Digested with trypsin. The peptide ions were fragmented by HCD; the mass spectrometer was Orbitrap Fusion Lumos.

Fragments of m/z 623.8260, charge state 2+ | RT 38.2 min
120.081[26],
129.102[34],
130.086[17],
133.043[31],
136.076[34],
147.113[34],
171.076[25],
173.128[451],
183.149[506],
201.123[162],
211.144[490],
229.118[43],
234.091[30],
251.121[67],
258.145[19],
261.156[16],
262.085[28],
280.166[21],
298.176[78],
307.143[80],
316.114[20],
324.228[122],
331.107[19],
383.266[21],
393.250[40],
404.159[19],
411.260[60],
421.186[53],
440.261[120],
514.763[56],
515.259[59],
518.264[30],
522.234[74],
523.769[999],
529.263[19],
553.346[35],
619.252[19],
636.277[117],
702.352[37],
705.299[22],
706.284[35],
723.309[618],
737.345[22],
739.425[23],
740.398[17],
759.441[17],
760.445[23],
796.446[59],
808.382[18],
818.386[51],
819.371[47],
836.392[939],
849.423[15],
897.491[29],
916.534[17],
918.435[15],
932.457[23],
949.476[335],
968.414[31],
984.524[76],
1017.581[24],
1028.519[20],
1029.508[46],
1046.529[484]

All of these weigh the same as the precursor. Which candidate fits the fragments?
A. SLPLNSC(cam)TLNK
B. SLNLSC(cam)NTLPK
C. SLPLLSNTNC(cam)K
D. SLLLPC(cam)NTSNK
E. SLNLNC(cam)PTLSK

Answer: C (SLPLLSNTNC(cam)K). Matched b and y ions stand at 9 for A, 4 for B, 13 for C, 6 for D and 4 for E.

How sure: high, 99%
Peaks accounted for: 129.102 is y1-18, 130.086 is y1-17, 133.043 is immonium C(cam), 147.113 is y1, 173.128 is a2, 183.149 is LP-28 internal, 201.123 is b2, 211.144 is LP internal, 280.166 is b3-18, 298.176 is b3, 307.143 is y2, 324.228 is LPL internal, 383.266 is a4, 393.250 is b4-18, 404.159 is y3-17, 411.260 is b4, 421.186 is y3, 514.763 is y9-18(2+), 515.259 is y9-17(2+), 522.234 is y4, 523.769 is y9(2+), 619.252 is y5-17, 636.277 is y5, 705.299 is y6-18, 706.284 is y6-17, 723.309 is y6, 818.386 is y7-18, 819.371 is y7-17, 836.392 is y7, 932.457 is y8-17, 949.476 is y8, 1028.519 is y9-18, 1029.508 is y9-17, 1046.529 is y9